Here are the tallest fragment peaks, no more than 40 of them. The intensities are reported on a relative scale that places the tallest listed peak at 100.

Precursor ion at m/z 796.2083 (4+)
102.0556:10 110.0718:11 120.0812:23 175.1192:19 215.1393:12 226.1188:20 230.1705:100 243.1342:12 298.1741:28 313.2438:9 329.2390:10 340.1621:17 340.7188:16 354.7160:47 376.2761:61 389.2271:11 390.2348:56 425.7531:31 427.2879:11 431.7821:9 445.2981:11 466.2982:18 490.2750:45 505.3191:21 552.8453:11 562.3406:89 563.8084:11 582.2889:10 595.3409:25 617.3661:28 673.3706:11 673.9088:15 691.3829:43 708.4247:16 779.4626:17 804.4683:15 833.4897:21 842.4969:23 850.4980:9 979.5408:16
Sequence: (+229.16)-VHELAAEFISK(+229.16)PQNLEILEGEK(+229.16) (prob. 99%)
Modified residues: a TMT 6/10/11-plex tag on the N-terminus, a TMT 6/10/11-plex tag on K11 and a TMT 6/10/11-plex tag on K22; Matched intensity: 88%; Bonds covered: 14 of 21; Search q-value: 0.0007; Order not shown by the fragments: I9-K11, P12-I17
Fragment annotation:
  102.06 immonium E
  110.07 immonium H
  120.08 immonium F
  215.14 internal EL-CO
  226.12 internal PQ
  230.17 whole tag
  243.13 internal EL
  298.17 b3²⁺
  329.24 b1
  340.16 internal PQN
  354.72 b4²⁺
  376.28 y1
  390.23 b5²⁺
  425.75 b6²⁺
  427.29 internal SK(+229.16)-H2O
  445.30 internal SK(+229.16)
  466.30 b2
  490.28 b7²⁺
  505.32 y2
  562.34 y3
  563.81 b8²⁺
  582.29 internal PQNLE
  595.34 b3
  673.37 y4-H2O
  691.38 y4
  708.42 b4
  779.46 b5
  804.47 y5
  833.49 b11-H2O²⁺
  842.50 b11²⁺
  850.50 b6
  979.54 b7

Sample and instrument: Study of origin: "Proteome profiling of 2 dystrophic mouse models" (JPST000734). The sample analysed here came from Mus musculus. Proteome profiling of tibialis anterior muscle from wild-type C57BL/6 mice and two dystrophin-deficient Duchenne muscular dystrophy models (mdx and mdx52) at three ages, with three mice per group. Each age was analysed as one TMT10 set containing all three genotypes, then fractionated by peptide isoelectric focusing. Sample details: strain: C57BL/6 background; material: tibialis anterior muscle; health: mixed: healthy and Duchenne muscular dystrophy models; time: 16 weeks of age; multiplexed genotypes: wild type, mdx, mdx52 (3 mice each); fraction: IEF fraction 63. The sample was digested using trypsin. MS/MS on Q Exactive, fragmentation by HCD.